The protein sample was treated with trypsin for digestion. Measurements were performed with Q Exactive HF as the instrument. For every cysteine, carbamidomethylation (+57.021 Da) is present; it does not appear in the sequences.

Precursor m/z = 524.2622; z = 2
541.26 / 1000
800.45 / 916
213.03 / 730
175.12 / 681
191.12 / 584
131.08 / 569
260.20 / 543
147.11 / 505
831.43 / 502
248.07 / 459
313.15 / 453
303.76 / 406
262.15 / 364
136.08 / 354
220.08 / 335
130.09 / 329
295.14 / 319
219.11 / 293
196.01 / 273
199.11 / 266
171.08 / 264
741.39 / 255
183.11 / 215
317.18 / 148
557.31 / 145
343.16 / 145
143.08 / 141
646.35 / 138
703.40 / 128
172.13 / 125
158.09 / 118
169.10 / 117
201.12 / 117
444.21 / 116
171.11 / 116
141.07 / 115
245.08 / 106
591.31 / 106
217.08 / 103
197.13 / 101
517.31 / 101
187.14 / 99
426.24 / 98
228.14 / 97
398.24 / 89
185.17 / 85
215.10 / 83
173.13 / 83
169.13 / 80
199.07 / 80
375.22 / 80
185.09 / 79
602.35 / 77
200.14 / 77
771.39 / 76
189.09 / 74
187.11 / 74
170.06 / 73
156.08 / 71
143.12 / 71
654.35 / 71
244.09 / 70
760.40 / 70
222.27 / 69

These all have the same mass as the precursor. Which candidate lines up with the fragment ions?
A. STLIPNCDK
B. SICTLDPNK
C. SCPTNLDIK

SCPTNLDIK (C). A count of matched b and y ions gives 2 for A, 2 for B and 7 for C.

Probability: 99%
Peaks accounted for:
mz,ion
541.26,internal PTNLD
800.45,y7
260.20,y2
147.11,y1
248.07,b2
313.15,internal PTN
220.08,a2
130.09,y1-NH3
295.14,internal PTN-H2O
343.16,internal NLD
703.40,y6
444.21,internal TNLD
426.24,internal PTNL
375.22,y3
602.35,y5
654.35,internal PTNLDI